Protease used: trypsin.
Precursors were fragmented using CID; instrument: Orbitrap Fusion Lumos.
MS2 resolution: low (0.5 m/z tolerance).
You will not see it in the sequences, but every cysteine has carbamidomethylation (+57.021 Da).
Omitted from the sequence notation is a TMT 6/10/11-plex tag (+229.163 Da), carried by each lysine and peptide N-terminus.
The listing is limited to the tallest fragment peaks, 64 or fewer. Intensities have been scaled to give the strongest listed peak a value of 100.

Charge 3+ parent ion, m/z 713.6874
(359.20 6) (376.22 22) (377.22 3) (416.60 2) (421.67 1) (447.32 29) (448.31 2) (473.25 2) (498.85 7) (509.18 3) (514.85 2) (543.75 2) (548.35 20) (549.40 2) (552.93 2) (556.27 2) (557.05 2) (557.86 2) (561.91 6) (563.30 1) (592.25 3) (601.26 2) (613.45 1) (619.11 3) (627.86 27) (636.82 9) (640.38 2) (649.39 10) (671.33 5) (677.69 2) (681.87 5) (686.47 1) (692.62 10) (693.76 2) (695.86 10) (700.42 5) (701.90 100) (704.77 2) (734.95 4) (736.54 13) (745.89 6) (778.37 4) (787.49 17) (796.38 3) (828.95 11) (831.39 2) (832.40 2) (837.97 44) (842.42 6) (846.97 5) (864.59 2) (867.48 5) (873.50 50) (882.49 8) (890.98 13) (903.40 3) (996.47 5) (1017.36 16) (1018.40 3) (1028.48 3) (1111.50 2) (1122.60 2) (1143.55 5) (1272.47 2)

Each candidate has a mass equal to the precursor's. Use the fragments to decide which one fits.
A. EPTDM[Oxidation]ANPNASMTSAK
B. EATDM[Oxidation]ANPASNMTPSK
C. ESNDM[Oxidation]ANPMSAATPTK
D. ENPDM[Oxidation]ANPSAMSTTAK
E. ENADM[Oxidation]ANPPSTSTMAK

D, sequence ENPDM[Oxidation]ANPSAMSTTAK.

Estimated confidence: very strong
Matched peaks:
m/z 376.22: y1
m/z 377.22: y1 isotope
m/z 447.32: y2
m/z 448.31: y2 isotope
m/z 473.25: b2
m/z 548.35: y3
m/z 549.40: y3 isotope
m/z 557.86: b8++
m/z 561.91: y9++
m/z 592.25: b9-H2O++
m/z 627.86: b10-H2O++
m/z 636.82: b10++
m/z 649.39: y4
m/z 701.90: b11++
m/z 736.54: y5
m/z 745.89: b12++
m/z 787.49: b13-H2O++
m/z 796.38: b13++
m/z 832.40: b5
m/z 837.97: b14-H2O++
m/z 846.97: b14++
m/z 867.48: y6
m/z 873.50: b15-H2O++
m/z 890.98: y15++
m/z 903.40: b6
m/z 1017.36: b7
m/z 1018.40: b7 isotope
m/z 1122.60: y9
m/z 1272.47: b10